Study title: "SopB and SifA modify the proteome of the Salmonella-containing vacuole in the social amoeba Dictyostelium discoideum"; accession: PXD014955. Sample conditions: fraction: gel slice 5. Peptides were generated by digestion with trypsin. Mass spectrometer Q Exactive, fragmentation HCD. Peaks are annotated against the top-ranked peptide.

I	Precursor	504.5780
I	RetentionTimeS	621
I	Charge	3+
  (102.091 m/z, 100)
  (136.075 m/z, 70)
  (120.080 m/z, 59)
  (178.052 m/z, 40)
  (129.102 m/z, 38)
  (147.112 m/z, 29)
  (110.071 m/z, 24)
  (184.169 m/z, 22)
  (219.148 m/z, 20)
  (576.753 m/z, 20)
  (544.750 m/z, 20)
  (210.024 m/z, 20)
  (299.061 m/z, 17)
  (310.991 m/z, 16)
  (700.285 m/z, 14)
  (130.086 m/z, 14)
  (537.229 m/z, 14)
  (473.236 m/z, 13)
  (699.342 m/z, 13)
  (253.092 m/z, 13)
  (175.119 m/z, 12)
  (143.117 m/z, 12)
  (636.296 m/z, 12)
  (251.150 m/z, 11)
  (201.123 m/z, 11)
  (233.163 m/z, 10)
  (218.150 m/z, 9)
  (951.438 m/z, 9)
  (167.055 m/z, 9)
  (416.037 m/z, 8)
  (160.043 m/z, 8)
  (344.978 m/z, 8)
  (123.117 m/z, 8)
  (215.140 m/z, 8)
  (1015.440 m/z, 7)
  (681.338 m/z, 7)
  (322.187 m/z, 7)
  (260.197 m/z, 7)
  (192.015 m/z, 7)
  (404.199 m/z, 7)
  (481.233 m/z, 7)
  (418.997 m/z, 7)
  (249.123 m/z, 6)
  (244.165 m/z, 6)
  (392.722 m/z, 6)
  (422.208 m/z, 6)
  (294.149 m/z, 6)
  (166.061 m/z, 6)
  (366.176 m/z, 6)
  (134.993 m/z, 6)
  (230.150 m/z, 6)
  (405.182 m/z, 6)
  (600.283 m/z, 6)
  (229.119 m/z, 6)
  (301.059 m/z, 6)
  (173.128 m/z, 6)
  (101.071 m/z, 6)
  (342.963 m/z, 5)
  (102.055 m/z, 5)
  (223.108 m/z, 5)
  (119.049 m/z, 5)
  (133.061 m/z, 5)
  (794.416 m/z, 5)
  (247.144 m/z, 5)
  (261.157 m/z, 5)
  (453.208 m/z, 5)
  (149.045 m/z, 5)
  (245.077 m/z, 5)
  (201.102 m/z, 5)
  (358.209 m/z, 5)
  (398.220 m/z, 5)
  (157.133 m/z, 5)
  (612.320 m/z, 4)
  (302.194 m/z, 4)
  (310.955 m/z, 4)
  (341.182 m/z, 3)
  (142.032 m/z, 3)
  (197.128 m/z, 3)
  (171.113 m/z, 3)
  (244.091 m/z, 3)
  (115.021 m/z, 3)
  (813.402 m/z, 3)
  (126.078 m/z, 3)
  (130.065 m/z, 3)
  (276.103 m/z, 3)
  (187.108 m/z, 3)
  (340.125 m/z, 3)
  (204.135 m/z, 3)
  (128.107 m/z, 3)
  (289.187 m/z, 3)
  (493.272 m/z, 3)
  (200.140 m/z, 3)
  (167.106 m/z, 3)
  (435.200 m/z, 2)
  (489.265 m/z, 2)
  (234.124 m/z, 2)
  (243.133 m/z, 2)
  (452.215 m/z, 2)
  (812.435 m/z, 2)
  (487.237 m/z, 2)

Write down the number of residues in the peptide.
It has 12 residues.

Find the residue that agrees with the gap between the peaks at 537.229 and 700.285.
Subtraction gives 163.056, which matches the residue mass of tyrosine (Y) (163.063).

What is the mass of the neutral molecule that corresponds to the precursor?
1510.712 Da = 3 × (m/z − 1.00728).

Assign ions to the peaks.
  136.075 Imm-Y
  120.080 Imm-F
  129.102 y1-H2O
  147.112 y1
  110.071 Imm-H
  219.148 a2
  576.753 y9++
  544.750 y9-CH4SO++
  700.285 y5
  130.086 y1-NH3
  537.229 y4
  473.236 y4-CH4SO
  699.342 b6
  636.296 y5-CH4SO
  951.438 y8-CH4SO
  1015.440 y8
  681.338 b6-H2O
  404.199 y3-H2O
  422.208 y3
  294.149 y2
  366.176 int. IHD
  230.150 y2-CH4SO
  405.182 y3-NH3
  101.071 Imm-Q
  794.416 b7-H2O
  247.144 b2
  453.208 int. IHDS
  358.209 y3-CH4SO
  398.220 int. FIH
  612.320 b5
  340.125 int. HDS
  812.435 b7

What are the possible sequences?
  VFIHDSLYDQM(ox)K [0.99]